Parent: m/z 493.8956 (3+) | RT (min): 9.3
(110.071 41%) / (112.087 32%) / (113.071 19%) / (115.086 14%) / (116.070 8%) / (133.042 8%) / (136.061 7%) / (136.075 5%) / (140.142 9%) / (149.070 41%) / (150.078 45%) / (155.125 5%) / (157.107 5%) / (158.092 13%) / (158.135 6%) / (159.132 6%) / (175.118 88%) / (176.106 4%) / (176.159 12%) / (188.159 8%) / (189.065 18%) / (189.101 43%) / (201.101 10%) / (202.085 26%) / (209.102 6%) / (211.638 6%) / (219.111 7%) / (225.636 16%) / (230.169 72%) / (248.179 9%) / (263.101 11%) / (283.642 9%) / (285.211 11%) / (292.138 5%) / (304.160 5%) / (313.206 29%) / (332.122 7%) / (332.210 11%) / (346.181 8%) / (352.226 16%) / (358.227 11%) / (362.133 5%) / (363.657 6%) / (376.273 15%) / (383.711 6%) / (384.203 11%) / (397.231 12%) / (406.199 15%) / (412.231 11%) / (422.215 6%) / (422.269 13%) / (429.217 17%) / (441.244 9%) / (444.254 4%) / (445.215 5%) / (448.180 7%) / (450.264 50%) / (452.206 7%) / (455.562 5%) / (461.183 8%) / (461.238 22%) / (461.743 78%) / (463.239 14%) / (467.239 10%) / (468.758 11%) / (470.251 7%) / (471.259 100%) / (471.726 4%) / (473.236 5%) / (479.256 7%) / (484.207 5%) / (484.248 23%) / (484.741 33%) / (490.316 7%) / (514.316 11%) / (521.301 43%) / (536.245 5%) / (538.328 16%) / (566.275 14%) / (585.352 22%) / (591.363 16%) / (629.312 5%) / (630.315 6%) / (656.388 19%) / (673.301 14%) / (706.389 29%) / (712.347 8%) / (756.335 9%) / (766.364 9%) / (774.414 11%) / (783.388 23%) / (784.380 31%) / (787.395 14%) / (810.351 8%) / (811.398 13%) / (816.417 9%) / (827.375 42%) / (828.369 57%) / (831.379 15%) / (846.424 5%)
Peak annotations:
y1 +R 175.118
y3 +GN 346.181
b1 +[TMT6plex]-Q 358.227
b3 +VG 514.316
b4 +A 585.352
b5 +A 656.388
b6 +C[Carbamidomethyl] 816.417
y1-H2O 157.107
y1-NH3 158.092
y4-H3PO4 429.217
y5-H3PO4 566.275
y5-H3PO4(2+) 283.642
y6-H3PO4(2+) 363.657
prec-H3PO4(3+) 461.238
H immonium 110.071
R-NH3 immonium 112.087
C(cam) immonium 133.042
cleaved tag 230.169
Interpretation: [TMT6plex]-QVGAAC[Carbamidomethyl]HT[Phospho]GNR, probability 99%
PTMs: a TMT 6/10/11-plex tag on the N-terminus, carbamidomethylation on C6 and phosphorylation on T8 | Molecular formula: C53[13C]4H96N20[15N]O21PS | Theoretical neutral mass: 1478.6653 Da | Precursor mass error: -0.2 ppm | Share of listed intensity explained: 24% | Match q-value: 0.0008 | Source protein: Phosphoribosyl-AMP cyclohydrolase (hisI, Q97KH7) | Protein positions: 90-100 | Organism: Clostridium acetobutylicum | Stretches of unproven order: V2-G3, H7-T8, G9-N10

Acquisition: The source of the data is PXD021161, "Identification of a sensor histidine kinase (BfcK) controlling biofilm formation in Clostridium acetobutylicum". The origin of the sample is Clostridium acetobutylicum. The sample: medium: P2 fermentation medium. Digestion enzyme: trypsin. The spectra come from Q Exactive, and fragmentation was by HCD.